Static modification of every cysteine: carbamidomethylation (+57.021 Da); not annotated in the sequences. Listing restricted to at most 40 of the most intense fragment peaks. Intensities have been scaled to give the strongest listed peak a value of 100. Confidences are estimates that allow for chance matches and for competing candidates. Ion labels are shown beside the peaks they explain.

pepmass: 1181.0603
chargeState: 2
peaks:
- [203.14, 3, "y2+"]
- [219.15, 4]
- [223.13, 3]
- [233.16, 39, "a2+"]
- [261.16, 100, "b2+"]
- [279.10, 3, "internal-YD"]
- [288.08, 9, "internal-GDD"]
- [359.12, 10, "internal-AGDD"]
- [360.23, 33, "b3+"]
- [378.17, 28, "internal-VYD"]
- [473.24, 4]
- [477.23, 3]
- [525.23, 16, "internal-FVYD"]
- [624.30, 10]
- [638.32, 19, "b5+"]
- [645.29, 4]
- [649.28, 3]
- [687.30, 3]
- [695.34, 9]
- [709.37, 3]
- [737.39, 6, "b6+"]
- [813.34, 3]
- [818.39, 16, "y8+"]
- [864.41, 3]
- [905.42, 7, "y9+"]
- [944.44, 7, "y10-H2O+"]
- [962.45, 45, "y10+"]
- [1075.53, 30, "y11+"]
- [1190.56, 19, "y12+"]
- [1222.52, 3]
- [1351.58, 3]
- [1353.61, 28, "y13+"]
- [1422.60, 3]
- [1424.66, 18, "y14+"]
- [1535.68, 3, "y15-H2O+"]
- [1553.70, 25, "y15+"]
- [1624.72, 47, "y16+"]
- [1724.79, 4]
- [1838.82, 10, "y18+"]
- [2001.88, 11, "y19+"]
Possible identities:
* IFVYDVAEAYDIGSKEAGDDAL: 99%
Modified residues: none | Matched intensity: 89% | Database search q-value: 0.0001 | From protein: Nitrogen regulatory protein P-II (NVIE_014570, A0A060HJJ5) | Residues whose order the peaks leave open: I1-F2, K15-D20, A21-L22

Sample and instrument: The sample analysed here came from Nitrososphaera viennensis EN76. The peptides come from proteins digested with trypsin. Spectra were acquired on Q Exactive Plus. Processing: isotope clusters collapsed and converted to charge 1; other peaks left as measured.